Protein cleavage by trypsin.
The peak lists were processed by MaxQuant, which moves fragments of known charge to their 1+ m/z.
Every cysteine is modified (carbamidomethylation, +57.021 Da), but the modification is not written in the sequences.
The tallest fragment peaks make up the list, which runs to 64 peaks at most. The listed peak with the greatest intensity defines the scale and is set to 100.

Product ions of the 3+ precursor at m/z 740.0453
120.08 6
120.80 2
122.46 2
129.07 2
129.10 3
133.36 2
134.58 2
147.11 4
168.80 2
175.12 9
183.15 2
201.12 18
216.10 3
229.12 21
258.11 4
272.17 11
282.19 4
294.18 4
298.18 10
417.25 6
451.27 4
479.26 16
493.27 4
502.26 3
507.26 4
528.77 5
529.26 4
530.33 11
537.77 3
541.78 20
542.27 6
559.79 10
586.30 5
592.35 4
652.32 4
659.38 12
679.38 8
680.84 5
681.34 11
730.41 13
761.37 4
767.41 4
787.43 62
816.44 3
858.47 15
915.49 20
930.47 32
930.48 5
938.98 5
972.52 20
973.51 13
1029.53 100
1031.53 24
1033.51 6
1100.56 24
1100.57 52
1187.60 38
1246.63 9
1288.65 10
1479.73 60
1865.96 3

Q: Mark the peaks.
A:
mz,ion
129.07,int(AG)
175.12,y1
201.12,a2
216.10,int(NT)
229.12,b2
258.11,int(GAE)
417.25,y3
451.27,a4
479.26,b4
507.26,b9-H2O(2+)
530.33,y4
541.78,y12-H2O(2+)
542.27,y12-NH3(2+)
559.79,b10(2+)
586.30,b11-H2O(2+)
592.35,b5
652.32,b13(2+)
659.38,y5
679.38,b6
680.84,b14(2+)
730.41,y6
761.37,y16-H2O(2+)
787.43,y7
816.44,b7
858.47,y8
915.49,y9
930.48,b8
938.98,y19(2+)
972.52,y10
1029.53,y11
1031.53,b9
1100.56,b10-H2O
1100.57,y12
1187.60,y13
1246.63,b12
1288.65,y14

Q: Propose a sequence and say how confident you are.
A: DLLHLSHNTSAGGGAGAEILER (prob. 99%)

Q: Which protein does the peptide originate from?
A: ATP-dependent Clp protease ATP-binding subunit clpX-like, mitochondrial isoform X2 (LOC113493766, A0A7E5VGY0, Trichoplusia ni), residues 209 to 230.

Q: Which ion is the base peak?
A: The signal at m/z 1029.53 corresponds to y11, namely the last 11 residues (GGGAGAEILER), charge 1+.

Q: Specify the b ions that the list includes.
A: b2, b4, b5, b6, b7, b8, b9, b10, b12, b13 and b14.